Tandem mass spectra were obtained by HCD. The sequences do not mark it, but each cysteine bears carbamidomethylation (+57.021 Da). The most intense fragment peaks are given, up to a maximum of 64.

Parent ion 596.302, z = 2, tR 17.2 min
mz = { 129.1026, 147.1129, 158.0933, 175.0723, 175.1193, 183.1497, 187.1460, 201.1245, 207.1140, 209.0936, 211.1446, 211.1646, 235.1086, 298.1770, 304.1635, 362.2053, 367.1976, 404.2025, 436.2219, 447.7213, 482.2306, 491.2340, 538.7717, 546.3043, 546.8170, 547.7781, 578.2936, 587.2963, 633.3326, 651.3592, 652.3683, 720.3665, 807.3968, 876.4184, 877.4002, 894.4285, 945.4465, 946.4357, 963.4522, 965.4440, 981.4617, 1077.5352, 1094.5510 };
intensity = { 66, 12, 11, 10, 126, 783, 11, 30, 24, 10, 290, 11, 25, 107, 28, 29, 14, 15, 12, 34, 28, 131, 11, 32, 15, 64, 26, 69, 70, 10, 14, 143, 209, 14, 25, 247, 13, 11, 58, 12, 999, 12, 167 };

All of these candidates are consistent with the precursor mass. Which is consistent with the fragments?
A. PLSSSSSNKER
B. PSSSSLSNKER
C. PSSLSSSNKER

A: PLSSSSSNKER.

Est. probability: 0.99
Peaks accounted for: 981.4617 y9 | 183.1497 a2 | 211.1446 b2 | 894.4285 y8 | 807.3968 y7 | 1094.5510 y10 | 720.3665 y6 | 491.2340 y9++ | 175.1193 y1 | 298.1770 b3 | 633.3326 y5 | 587.2963 parent-H2O++ | 547.7781 y10++ | 963.4522 y9-H2O | 447.7213 y8++ | 546.3043 y4 | 201.1245 internal-LS | 304.1635 y2 | 482.2306 y9-H2O++ | 877.4002 y8-NH3 | 404.2025 y7++ | 876.4184 y8-H2O | 367.1976 b4-H2O | 538.7717 y10-H2O++ | 158.0933 y1-NH3 | 175.0723 internal-SS